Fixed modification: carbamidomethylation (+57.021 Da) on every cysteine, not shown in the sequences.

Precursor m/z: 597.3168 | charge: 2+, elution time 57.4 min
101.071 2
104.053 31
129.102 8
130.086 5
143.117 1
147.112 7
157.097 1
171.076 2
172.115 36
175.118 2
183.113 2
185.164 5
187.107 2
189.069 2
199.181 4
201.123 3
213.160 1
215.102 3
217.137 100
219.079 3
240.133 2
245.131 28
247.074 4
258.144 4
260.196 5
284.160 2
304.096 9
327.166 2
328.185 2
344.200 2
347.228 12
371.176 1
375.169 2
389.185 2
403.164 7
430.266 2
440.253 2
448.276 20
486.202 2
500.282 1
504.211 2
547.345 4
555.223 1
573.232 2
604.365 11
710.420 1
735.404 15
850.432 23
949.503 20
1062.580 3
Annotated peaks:
- 104.053: M immonium
- 129.102: y(1)-H2O
- 130.086: y(1)-NH3
- 147.112: y(1)
- 157.097: int. GV
- 183.113: int. VT-H2O
- 185.164: int. LV-CO
- 187.107: int. VD-CO
- 189.069: int. MG
- 201.123: int. VT
- 213.160: int. LV
- 215.102: int. VD
- 217.137: a(2)
- 219.079: int. DM-CO
- 240.133: int. GVT-H2O
- 245.131: b(2)
- 247.074: int. DM
- 258.144: int. GVT
- 260.196: y(2)
- 304.096: int. DMG
- 328.185: int. LVD
- 344.200: b(3)
- 347.228: y(3)
- 389.185: int. MGVT
- 403.164: int. VDMG
- 430.266: y(4)-H2O
- 448.276: y(4)
- 547.345: y(5)
- 604.365: y(6)
- 735.404: y(7)
- 850.432: y(8)
- 949.503: y(9)
- 1062.580: y(10)
Peptide matches:
1. MLVDMGVTSLK, probability 99%
Mods: none | Monoisotopic mass: 1192.6196 Da | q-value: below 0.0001

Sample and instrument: Protein digestion was performed with trypsin. The instrument was Q Exactive.